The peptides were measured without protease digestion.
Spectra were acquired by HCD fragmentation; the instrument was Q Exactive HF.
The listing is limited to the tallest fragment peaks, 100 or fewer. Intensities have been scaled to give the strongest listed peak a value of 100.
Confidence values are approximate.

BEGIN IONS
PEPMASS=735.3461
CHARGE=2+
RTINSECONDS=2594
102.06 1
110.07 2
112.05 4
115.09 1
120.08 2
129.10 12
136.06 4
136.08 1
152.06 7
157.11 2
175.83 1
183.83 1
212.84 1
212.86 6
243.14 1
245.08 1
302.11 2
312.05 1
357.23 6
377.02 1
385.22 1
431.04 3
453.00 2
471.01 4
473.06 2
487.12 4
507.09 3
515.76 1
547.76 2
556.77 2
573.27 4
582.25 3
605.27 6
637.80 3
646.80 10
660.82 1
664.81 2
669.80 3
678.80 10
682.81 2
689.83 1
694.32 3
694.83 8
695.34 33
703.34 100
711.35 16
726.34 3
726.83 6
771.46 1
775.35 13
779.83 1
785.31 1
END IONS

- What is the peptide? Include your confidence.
  REVM(+15.99)QDYRDEL (99%)

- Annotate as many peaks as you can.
  - 703.34: precursor-CH4SO++
- 695.34: y5+
- 711.35: b6-CH4SO+
- 775.35: b6+
- 726.83: precursor-NH3++
- 605.27: b9++
- 357.23: a3+
- 726.34: precursor-H2O++
- 669.80: b10++
- 547.76: b8++
- 102.06: imm(E)
- 243.14: y2-H2O+
- 385.22: b3+
- 136.08: imm(Y)

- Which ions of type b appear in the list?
  b3, b6, b8, b9 and b10.

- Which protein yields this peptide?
  Condensin-2 complex subunit D3 (NCAPD3, P42695), residues 1228 to 1238.

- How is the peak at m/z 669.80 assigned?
  That peak, m/z 669.80, is b10++: the first 10 residues (REVMQDYRDE), charge 2+.

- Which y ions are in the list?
  y5.